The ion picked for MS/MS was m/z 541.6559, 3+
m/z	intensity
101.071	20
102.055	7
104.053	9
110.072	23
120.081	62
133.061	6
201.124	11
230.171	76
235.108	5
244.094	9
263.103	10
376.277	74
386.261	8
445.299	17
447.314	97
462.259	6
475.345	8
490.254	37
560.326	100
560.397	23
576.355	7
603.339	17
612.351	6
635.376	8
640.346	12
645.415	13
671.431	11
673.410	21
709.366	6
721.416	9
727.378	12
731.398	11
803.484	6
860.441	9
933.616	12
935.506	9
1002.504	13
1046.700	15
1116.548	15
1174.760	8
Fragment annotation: 376.277 (y1), 447.314 (y2), 560.397 (y3), 803.484 (y5), 445.299 (b2), 560.326 (b3), 673.410 (b4), 935.506 (b6), 671.431 (y4-NH3), 645.415 (a4), 235.108 (FD-CO internal), 244.094 (DQ internal), 263.103 (FD internal), 101.071 (Imm-Q), 120.081 (Imm-F), 230.171 (intact tag)
Plausible peptides: {"SK[TMT6plex]DIFDQLAK[TMT6plex]": 0.99}
Mods: a TMT 6/10/11-plex tag on K2 and a TMT 6/10/11-plex tag on K10; Elemental formula: C68[13C]8H125N15[15N]2O21; Error: +0.8 ppm; Explained intensity: 67%; Bonds covered: 8 of 9; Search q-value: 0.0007; Protein's organism: Homo sapiens; Measured neutral mass: 1621.946 Da

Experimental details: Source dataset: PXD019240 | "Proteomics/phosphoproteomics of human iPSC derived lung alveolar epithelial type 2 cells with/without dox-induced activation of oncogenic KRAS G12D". The sample comes from Homo sapiens. Sample conditions: strain: iPSC line with NKX2-1 GFP and SFTPC tdTomato reporters; material: iPSC-derived alveolar epithelial type 2 cells; genotype: doxycycline-inducible KRAS G12D in AAVS1; extract: whole proteome; tmt mix: doxycycline vs vehicle. The sample was digested using trypsin. Spectra were acquired on Q Exactive HF-X. These are deconvoluted peaks, so an ion of higher charge, the precursor included, can appear at its 1+ m/z.